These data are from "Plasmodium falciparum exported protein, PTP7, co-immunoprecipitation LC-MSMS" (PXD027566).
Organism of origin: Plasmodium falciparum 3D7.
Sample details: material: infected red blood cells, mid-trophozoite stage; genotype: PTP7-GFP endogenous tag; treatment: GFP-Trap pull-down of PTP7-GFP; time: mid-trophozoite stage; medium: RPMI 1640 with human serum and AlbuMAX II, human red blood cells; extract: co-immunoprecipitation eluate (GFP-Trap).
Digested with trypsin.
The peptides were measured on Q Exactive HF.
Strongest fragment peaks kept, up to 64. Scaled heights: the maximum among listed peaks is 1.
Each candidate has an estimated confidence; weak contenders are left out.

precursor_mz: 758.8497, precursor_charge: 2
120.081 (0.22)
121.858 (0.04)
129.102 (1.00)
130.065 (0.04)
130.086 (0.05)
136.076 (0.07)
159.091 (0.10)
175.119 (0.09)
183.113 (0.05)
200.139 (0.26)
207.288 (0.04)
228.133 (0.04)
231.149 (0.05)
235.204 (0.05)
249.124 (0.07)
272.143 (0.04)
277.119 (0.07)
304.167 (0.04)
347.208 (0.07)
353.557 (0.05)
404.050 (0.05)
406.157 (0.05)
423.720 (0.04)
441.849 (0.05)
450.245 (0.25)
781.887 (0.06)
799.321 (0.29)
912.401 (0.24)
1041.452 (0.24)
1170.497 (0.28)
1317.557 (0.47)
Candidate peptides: {"AKFEELCMDQFR": 0.99}
PTMs: none | Formula: C66H101N17O20S2 | Mass error: -0.1 ppm | Share of listed intensity explained: 58% | Bonds covered: 7 of 11 | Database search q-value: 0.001 | Protein match: Heat shock 70 kDa protein (PF3D7_0831700, K7NTP5) | Species: Plasmodium falciparum | Residues the ladder does not order: A1-K2, C7-D9, Q10-F11
Fragment annotation: 175.119 -> y1, 450.245 -> y3, 799.321 -> y6, 912.401 -> y7, 1041.452 -> y8, 1170.497 -> y9, 1317.557 -> y10, 200.139 -> b2, 347.208 -> b3, 183.113 -> b2-NH3, 249.124 -> internal FE-CO, 277.119 -> internal FE, 120.081 -> imm F